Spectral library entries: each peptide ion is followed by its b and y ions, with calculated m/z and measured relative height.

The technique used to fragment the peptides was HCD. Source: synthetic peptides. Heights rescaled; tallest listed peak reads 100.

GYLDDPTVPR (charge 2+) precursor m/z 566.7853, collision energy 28
1) 175.1190: 3 (y1)
2) 221.0921: 60 (b2)
3) 272.1717: 51 (y2)
4) 285.1739: 7 (y5++)
5) 334.1761: 17 (b3)
6) 342.6874: 5 (y6++)
7) 371.2401: 4 (y3)
8) 400.2009: 1 (y7++)
9) 449.2031: 6 (b4)
10) 456.7429: 12 (y8++)
11) 472.2878: 5 (y4)
12) 538.2745: 1 (y9++)
13) 564.2300: 6 (b5)
14) 569.3406: 100 (y5)
15) 661.2828: 1 (b6)
16) 684.3675: 27 (y6)
17) 762.3304: 1 (b7)
18) 799.3945: 52 (y7)
19) 861.3989: 5 (b8)
20) 912.4785: 25 (y8)

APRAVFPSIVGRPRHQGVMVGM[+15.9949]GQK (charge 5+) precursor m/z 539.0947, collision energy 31
1) 147.1128: 13 (y1)
2) 248.1555: 2 (b5++)
3) 321.6897: 8 (b6++)
4) 325.1983: 3 (b3)
5) 332.1928: 10 (y3)
6) 370.2161: 4 (b7++)
7) 396.2354: 3 (b4)
8) 479.2282: 6 (y4)
9) 495.3038: 61 (b5)
10) 536.2497: 30 (y5)
11) 548.3191: 5 (b11++)
12) 584.9752: 7 (y16+++)
13) 609.6798: 21 (b17+++)
14) 622.6698: 13 (y17+++)
15) 626.3697: 25 (b12++)
16) 635.3181: 15 (y6)
17) 642.3722: 43 (b6)
18) 642.7026: 55 (b18+++)
19) 651.6805: 33 (y18+++)
20) 684.0314: 100 (y19+++)
21) 686.3828: 70 (b19+++)
22) 719.4056: 9 (b20+++)
23) 733.0542: 5 (y20+++)
24) 738.4127: 22 (b21+++)
25) 739.4250: 5 (b7)
26) 766.3586: 4 (y7)

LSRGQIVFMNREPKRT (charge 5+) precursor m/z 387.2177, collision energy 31
1) 120.0655: 5 (y1)
2) 201.1234: 4 (b2)
3) 251.1608: 15 (y4++)
4) 271.6559: 1 (b5++)
5) 276.1666: 3 (y2)
6) 357.2245: 14 (b3)
7) 393.5415: 7 (y9+++)
8) 393.7327: 1 (y6++)
9) 404.2616: 8 (y3)
10) 414.2459: 2 (b4)
11) 426.5643: 3 (y10+++)
12) 450.7541: 9 (y7++)
13) 501.3144: 6 (y4)
14) 516.2744: 30 (y8++)
15) 516.7866: 15 (b9++)
16) 542.3045: 40 (b5)
17) 589.8086: 100 (y9++)
18) 630.3569: 3 (y5)
19) 639.3428: 28 (y10++)
20) 655.3886: 4 (b6)
21) 695.8848: 2 (y11++)
22) 754.4570: 1 (b7)

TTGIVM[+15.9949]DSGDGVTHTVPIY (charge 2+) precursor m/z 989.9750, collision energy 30
1) 182.0812: 3 (y1)
2) 203.1026: 13 (b2)
3) 260.1241: 32 (b3)
4) 295.1652: 10 (y2)
5) 373.2082: 28 (b4)
6) 392.2180: 100 (y3)
7) 472.2766: 12 (b5)
8) 491.2864: 4 (y4)
9) 619.3120: 3 (b6)
10) 694.3115: 4 (b14++)
11) 729.3930: 4 (y6)
12) 734.3389: 3 (b7)
13) 744.8354: 8 (b15++)
14) 794.3696: 5 (b16++)
15) 821.3710: 2 (b8)
16) 830.4407: 6 (y7)
17) 842.8960: 2 (b17++)
18) 899.4380: 2 (b18++)
19) 986.5306: 6 (y9)
20) 993.4194: 2 (b10)
21) 1101.5575: 1 (y10)
22) 1149.5093: 2 (b12)
23) 1158.5790: 7 (y11)
24) 1245.6110: 10 (y12)
25) 1250.5569: 2 (b13)
26) 1360.6379: 11 (y13)
27) 1387.6158: 2 (b14)
28) 1488.6635: 8 (b15)
29) 1507.6733: 13 (y14)
30) 1587.7319: 20 (b16)
31) 1606.7417: 10 (y15)

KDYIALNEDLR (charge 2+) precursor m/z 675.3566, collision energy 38
1) 175.1190: 22 (y1)
2) 244.1292: 21 (b2)
3) 288.2030: 100 (y2)
4) 403.2299: 9 (y3)
5) 407.1925: 15 (b3)
6) 520.2766: 4 (b4)
7) 532.2725: 3 (y4)
8) 591.3137: 4 (b5)
9) 646.3155: 15 (y5)
10) 704.3978: 1 (b6)
11) 759.3995: 22 (y6)
12) 830.4366: 70 (y7)
13) 943.5208: 27 (y8)
14) 1062.5103: 1 (b9)
15) 1106.5841: 32 (y9)
16) 1221.6110: 31 (y10)

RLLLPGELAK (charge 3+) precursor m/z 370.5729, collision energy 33
1) 147.1128: 20 (y1)
2) 218.1499: 14 (y2)
3) 270.1924: 25 (b2)
4) 307.6790: 22 (y6++)
5) 331.2340: 12 (y3)
6) 383.2765: 100 (b3)
7) 460.2766: 4 (y4)
8) 496.3606: 32 (b4)
9) 517.2980: 27 (y5)
10) 614.3508: 37 (y6)
11) 779.4774: 1 (b7)

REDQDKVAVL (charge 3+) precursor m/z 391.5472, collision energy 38
1) 132.1019: 64 (y1)
2) 286.1510: 8 (b2)
3) 386.6828: 2 (b6++)
4) 401.1779: 60 (b3)
5) 436.2170: 15 (b7++)
6) 471.7356: 8 (b8++)
7) 529.2365: 16 (b4)
8) 644.2634: 100 (b5)
9) 772.3584: 24 (b6)
10) 871.4268: 3 (b7)
11) 942.4639: 2 (b8)